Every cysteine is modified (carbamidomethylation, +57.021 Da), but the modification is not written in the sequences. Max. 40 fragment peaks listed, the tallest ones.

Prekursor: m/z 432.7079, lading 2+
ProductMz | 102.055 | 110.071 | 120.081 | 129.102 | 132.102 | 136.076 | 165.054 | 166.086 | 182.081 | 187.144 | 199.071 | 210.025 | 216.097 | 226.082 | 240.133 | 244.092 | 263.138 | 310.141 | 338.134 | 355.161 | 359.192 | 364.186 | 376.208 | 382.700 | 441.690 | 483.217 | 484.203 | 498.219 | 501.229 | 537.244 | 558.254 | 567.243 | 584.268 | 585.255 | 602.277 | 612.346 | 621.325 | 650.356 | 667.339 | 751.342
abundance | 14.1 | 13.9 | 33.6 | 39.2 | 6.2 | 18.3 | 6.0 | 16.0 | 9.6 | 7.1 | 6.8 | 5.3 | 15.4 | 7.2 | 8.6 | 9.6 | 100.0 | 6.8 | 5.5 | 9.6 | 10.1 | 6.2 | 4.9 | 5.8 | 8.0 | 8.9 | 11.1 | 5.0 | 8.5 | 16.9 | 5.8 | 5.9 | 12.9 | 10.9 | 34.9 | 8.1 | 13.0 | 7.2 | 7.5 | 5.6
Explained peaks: 166.09: y1 +F, 263.14: y2 +P, 364.19: y3 +T, 621.33: y5 +KE, 244.09: b2 +NE, 501.23: b4 +KE, 602.28: b5 +T, 226.08: b2-H2O, 355.16: b3-NH3, 483.22: b4-H2O, 484.20: b4-NH3, 584.27: b5-H2O, 585.26: b5-NH3, 216.10: a2, 359.19: int. KET, 102.06: imm(E), 120.08: imm(F)
Interpretation: NEKETPF
Reliability: very strong
PTMs: none | Elemental formula: C38H57N9O14 | Share of listed intensity explained: 60% | Backbone bonds with an ion: 4 of 6 | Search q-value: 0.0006 | Protein's organism: Homo sapiens

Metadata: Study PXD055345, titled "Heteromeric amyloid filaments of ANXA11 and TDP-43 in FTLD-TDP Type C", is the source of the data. The sample was prepared from Homo sapiens. Conditions of this sample: material: prefrontal cortex, sarkosyl-insoluble filament extract; clinical group: FTLD-TDP type C; extract: sarkosyl-insoluble, chymotrypsin digest; fraction: 1. The sample was digested using chymotrypsin. Precursors were fragmented using HCD; instrument: Q Exactive Plus.